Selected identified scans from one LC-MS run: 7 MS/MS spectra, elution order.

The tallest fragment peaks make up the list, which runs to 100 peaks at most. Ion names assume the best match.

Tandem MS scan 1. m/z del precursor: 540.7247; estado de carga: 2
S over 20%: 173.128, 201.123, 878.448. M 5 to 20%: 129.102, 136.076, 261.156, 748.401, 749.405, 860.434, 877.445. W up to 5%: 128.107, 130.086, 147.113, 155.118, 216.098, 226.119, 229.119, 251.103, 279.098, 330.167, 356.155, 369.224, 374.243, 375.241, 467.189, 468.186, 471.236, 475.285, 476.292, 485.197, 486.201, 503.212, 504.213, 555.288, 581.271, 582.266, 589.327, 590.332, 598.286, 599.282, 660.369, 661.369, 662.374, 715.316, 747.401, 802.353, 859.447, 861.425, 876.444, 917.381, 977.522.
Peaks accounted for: 369.22 = y3 +PPR, 555.29 = y5 +GE, 715.32 = y6 +C[Carbamidomethyl], 802.35 = y7 +S, 917.38 = y8 +D, 279.10 = b2 +YD, 251.10 = a2, 136.08 = Y immonium
Best candidate: YDSC[Carbamidomethyl]GEPPR
Confidence: 90%
Molecular formula: C44H65N13O17S | Theoretical neutral mass: 1079.4342 Da | Explained intensity: 8% | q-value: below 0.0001 | Neutral mass: 1079.435 Da

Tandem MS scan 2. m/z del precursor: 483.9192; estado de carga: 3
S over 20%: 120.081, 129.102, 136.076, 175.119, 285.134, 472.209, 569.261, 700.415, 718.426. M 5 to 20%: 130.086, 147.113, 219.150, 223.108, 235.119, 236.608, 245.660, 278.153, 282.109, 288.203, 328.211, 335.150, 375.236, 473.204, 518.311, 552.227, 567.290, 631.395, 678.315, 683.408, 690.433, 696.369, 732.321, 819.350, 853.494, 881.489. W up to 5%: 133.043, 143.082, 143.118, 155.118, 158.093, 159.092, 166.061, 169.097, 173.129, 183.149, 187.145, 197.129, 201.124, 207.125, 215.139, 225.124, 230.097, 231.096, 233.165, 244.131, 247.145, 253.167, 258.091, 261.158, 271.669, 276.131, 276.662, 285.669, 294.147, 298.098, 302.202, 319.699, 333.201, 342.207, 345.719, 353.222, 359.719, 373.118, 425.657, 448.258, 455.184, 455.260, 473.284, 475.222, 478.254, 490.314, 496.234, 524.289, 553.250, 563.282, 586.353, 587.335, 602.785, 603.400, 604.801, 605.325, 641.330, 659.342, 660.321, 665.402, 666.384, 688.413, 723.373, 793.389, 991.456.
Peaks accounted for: 175.12 = y1 +R, 335.15 = y2 +C[Carbamidomethyl], 472.21 = y3 +H, 236.61 = y3(2+), 569.26 = y4 +P, 285.13 = y4(2+), 732.32 = y5 +Y, 819.35 = y6 +S, 518.31 = b4, 631.40 = b5 +L, 718.43 = b6 +S, 359.72 = b6(2+), 881.49 = b7 +Y, 158.09 = y1-NH3, 455.18 = y3-NH3, 660.32 = y10-NH3(2+), 253.17 = b2-NH3, 700.42 = b6-H2O, 490.31 = a4, 603.40 = a5, 690.43 = a6, 853.49 = a7, 173.13 = internal LS-CO, 201.12 = internal LS, 207.13 = internal PH-CO, 233.17 = internal FL-CO, 235.12 = internal PH, 261.16 = internal FL, 298.10 = internal HC[Carbamidomethyl], 120.08 = F immonium, 133.04 = C(cam) immonium, 136.08 = Y immonium
Best candidate: LRTFLSYPHC[Carbamidomethyl]R
Confidence: 99%
Molecular formula: C65H100N20O16S | Theoretical neutral mass: 1448.7347 Da | Explained intensity: 63% | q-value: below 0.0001 | Neutral mass: 1448.736 Da

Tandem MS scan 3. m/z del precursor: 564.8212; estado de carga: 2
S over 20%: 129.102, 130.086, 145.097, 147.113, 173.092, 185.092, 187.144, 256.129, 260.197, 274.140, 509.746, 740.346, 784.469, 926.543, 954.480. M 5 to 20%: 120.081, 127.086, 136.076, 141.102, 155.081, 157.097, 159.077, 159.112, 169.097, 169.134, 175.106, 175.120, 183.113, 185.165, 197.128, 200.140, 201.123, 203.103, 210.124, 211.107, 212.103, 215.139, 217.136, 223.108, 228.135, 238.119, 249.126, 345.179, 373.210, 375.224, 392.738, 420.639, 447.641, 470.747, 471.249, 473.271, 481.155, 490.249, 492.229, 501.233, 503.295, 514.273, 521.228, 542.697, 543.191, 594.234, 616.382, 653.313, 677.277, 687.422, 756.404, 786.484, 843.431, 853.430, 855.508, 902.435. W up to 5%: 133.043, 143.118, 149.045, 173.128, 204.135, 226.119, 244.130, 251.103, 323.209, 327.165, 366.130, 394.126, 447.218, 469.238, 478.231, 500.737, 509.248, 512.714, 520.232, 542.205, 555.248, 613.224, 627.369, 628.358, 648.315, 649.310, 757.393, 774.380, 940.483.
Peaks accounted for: 175.12 = y1 +R, 503.30 = y5, 616.38 = y6 +L, 687.42 = y7 +A, 784.47 = y8 +P, 392.74 = y8(2+), 855.51 = y9 +A, 926.54 = y10 +A, 203.10 = b2 +TT, 274.14 = b3 +A, 345.18 = b4 +A, 185.09 = b2-H2O, 256.13 = b3-H2O, 327.17 = b4-H2O, 175.11 = a2, 226.12 = internal TAA-H2O, 244.13 = internal TAA
Best candidate: TTAAPALGSALR
Confidence: 99%
Molecular formula: C48H85N15O16 | Theoretical neutral mass: 1127.6299 Da | Explained intensity: 31% | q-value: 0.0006 | Neutral mass: 1127.628 Da
Likely interfering peptide: ATTISYDDIK, 2+, precursor 563.79. Ions: 147.11 = y1, 173.09 = b2, 260.20 = y2, 375.22 = y3, 490.25 = y4, 653.31 = y5, 740.35 = y6, 853.43 = y7, 954.48 = y8

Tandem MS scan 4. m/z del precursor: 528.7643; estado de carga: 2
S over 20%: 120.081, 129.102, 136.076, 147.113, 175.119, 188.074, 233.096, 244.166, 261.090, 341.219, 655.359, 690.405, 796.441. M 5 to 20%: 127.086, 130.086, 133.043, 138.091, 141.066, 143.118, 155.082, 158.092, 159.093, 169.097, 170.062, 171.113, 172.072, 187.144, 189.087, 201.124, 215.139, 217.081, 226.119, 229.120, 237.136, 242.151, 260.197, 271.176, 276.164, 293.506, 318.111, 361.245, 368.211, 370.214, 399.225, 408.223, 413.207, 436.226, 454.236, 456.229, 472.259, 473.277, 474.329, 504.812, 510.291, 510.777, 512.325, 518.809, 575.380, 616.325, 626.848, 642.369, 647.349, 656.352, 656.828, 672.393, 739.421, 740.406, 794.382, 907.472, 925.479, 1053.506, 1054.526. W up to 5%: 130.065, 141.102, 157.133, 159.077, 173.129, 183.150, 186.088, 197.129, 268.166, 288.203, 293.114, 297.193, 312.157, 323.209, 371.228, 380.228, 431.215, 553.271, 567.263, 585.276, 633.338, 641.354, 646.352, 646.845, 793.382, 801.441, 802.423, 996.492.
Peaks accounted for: 147.11 = y1 +K, 244.17 = y2 +P, 341.22 = y3 +P, 472.26 = y4 +M, 642.37 = y6 +GL, 739.42 = y7 +P, 370.21 = y7(2+), 796.44 = y8 +G, 925.48 = y9 +E, 261.09 = b2 +ME, 318.11 = b3 +G, 585.28 = b6 +PGL, 129.10 = y1-H2O, 130.09 = y1-NH3, 323.21 = y3-H2O, 907.47 = y9-H2O, 454.24 = y9-H2O(2+), 567.26 = b6-H2O, 233.10 = a2, 268.17 = internal PGL
Best candidate: MEGPGLMPPK
Confidence: 99%
Molecular formula: C46H77N11O13S2 | Theoretical neutral mass: 1055.5144 Da | Explained intensity: 42% | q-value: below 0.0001 | Neutral mass: 1055.514 Da

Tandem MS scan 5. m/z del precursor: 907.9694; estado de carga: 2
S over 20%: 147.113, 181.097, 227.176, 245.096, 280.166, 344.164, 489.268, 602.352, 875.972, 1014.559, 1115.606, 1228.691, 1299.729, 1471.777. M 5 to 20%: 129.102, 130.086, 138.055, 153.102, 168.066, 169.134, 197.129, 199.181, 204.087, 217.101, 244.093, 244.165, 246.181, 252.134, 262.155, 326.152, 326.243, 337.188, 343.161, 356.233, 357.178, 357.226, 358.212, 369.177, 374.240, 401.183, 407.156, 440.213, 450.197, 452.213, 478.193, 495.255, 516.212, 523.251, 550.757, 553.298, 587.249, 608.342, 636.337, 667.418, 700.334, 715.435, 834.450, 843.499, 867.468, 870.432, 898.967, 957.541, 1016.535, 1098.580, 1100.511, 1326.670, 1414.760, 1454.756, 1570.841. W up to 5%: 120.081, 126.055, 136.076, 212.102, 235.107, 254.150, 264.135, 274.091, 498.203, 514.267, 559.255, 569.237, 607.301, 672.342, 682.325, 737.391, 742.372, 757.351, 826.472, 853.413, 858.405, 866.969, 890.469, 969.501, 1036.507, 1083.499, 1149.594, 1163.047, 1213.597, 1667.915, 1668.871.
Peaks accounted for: 147.11 = y1 +K, 246.18 = y2 +V, 374.24 = y3 +Q, 489.27 = y4 +D, 602.35 = y5 +L, 715.44 = y6 +I, 843.50 = y7 +Q, 957.54 = y8 +N, 1014.56 = y9 +G, 1115.61 = y10 +T, 1228.69 = y11 +I, 1299.73 = y12 +A, 1414.76 = y13 +D, 1471.78 = y14 +G, 1570.84 = y15 +V, 834.45 = y16(2+) +P, 245.10 = b2 +M[Oxidation]P, 344.16 = b3 +V, 401.18 = b4 +G, 516.21 = b5 +D, 587.25 = b6 +A, 700.33 = b7 +I, 858.41 = b9 +TG, 1100.51 = b11 +NQ, 1213.60 = b12 +I, 1326.67 = b13 +L, 129.10 = y1-H2O, 130.09 = y1-NH3, 356.23 = y3-H2O, 826.47 = y7-NH3, 1098.58 = y10-NH3, 1454.76 = y14-NH3, 181.10 = b2-CH4SO, 280.17 = b3-CH4SO, 326.15 = b3-H2O, 337.19 = b4-CH4SO, 452.21 = b5-CH4SO, 498.20 = b5-H2O, 523.25 = b6-CH4SO, 569.24 = b6-H2O, 636.34 = b7-CH4SO, 682.33 = b7-H2O, 1036.51 = b11-CH4SO, 1149.59 = b12-CH4SO, 217.10 = a2, 559.26 = a6, 672.34 = a7, 875.97 = precursor-CH4SO(2+), 898.97 = precursor-H2O(2+), 169.13 = internal PV-CO, 197.13 = internal PV, 199.18 = internal IL-CO, 227.18 = internal IL, 244.09 = internal DQ, 254.15 = internal PVG, 343.16 = internal DQV, 357.18 = internal LDQ, 369.18 = internal PVGD, 440.21 = internal PVGDA, 553.30 = internal PVGDAI
Best candidate: M[Oxidation]PVGDAITGNQILDQVK
Confidence: 99%
Molecular formula: C77H131N21O27S | Theoretical neutral mass: 1813.9244 Da | Explained intensity: 79% | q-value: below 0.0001 | Neutral mass: 1813.924 Da

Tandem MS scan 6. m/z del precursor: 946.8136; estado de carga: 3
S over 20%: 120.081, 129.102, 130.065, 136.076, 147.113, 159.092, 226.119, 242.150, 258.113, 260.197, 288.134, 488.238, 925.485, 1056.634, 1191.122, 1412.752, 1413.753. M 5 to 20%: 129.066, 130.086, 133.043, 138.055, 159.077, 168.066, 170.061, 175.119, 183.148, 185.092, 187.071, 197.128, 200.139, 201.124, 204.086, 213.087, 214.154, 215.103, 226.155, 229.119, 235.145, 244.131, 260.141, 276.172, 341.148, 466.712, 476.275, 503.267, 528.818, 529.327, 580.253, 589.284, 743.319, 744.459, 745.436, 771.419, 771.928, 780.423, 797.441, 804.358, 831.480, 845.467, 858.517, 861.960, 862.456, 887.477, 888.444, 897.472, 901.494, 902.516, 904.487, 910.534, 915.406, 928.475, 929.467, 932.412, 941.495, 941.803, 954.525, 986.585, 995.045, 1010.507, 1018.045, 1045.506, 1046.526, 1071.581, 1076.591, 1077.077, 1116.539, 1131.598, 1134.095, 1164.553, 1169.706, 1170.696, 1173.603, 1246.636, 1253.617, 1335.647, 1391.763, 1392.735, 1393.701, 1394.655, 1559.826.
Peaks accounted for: 147.11 = y1 +K, 260.20 = y2 +L, 476.28 = y4 +SE, 831.48 = y7 +EIL, 1056.63 = y9 +PK, 528.82 = y9(2+), 1169.71 = y10 +I, 1559.83 = y13 +NM[Oxidation]E, 780.42 = y13(2+), 861.96 = y14(2+) +Y, 897.47 = y15(2+) +A, 1018.05 = y17(2+) +QI, 1131.60 = y19(2+) +NL, 187.07 = b2 +DA, 804.36 = b7, 932.41 = b8 +Q, 466.71 = b8(2+), 1045.51 = b9 +I, 1116.54 = b10 +A, 129.10 = y1-H2O, 130.09 = y1-NH3, 771.42 = y13-H2O(2+), 915.41 = b8-NH3, 159.08 = a2, 925.49 = precursor-CH4SO(3+), 503.27 = internal KM[Oxidation]NL, 136.08 = Y immonium, 862.46 = y14(2+) 13C
Best candidate: DADKM[Oxidation]NLQIAYNM[Oxidation]EIPKEILSELK
Confidence: 99%
Molecular formula: C123H204N30O42S2 | Theoretical neutral mass: 2837.4191 Da | Explained intensity: 40% | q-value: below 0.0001 | Neutral mass: 2837.419 Da

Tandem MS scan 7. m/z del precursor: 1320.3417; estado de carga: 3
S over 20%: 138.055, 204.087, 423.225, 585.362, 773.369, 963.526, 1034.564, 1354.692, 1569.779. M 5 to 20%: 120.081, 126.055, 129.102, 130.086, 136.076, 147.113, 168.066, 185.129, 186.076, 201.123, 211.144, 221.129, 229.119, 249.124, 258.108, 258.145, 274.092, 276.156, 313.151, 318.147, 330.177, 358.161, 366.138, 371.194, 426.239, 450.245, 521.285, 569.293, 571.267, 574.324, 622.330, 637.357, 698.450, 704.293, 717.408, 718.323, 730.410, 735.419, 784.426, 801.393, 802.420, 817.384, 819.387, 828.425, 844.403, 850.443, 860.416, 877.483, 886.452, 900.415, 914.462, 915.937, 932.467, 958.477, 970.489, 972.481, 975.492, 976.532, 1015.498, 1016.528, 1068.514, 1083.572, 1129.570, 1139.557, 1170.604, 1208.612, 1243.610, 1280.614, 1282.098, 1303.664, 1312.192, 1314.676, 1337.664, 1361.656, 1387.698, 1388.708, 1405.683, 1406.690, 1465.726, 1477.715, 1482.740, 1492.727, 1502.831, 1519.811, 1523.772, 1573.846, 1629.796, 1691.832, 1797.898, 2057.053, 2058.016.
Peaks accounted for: 147.11 = y1 +K, 276.16 = y2 +E, 423.23 = y3 +F, 637.36 = y5 +TI, 784.43 = y6 +F, 970.49 = y8 +GE, 1083.57 = y9 +L, 1170.60 = y10 +S, 1354.69 = y12 +PS, 1482.74 = y13 +Q, 1569.78 = y14 +S, 1797.90 = y16 +DI, 450.25 = b4, 521.29 = b5 +A, 622.33 = b6 +T, 735.42 = b7 +I, 850.44 = b8 +D, 963.53 = b9 +L, 1034.56 = b10 +A, 1519.81 = b15, 1523.77 = b30(2+), 129.10 = y1-H2O, 130.09 = y1-NH3, 258.15 = y2-H2O, 1337.66 = y12-NH3, 1465.73 = y13-NH3, 717.41 = b7-H2O, 1388.71 = b14-H2O, 802.42 = b16-NH3(2+), 1314.68 = precursor-NH3(3+), 185.13 = internal IA, 201.12 = internal SL, 221.13 = internal FT-CO, 229.12 = internal ID, 249.12 = internal FT, 313.15 = internal SQP, 358.16 = internal DIE, 120.08 = F immonium
Best candidate: HIAQATIDLAPTSSLTADIEIDISQPSSLGEFTIFEK
Confidence: 99%
Molecular formula: C176H280N42O61 | Theoretical neutral mass: 3958.0099 Da | Explained intensity: 47% | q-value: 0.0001 | Neutral mass: 3958.003 Da

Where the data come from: The sample derives from Dicentrarchus labrax. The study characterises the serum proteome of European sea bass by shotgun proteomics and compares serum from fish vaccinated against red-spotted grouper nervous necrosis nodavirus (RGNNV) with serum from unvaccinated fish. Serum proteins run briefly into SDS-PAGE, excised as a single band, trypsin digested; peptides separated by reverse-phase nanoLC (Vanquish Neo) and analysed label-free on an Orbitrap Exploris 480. Protein cleavage by trypsin. Measured on Orbitrap Exploris 480.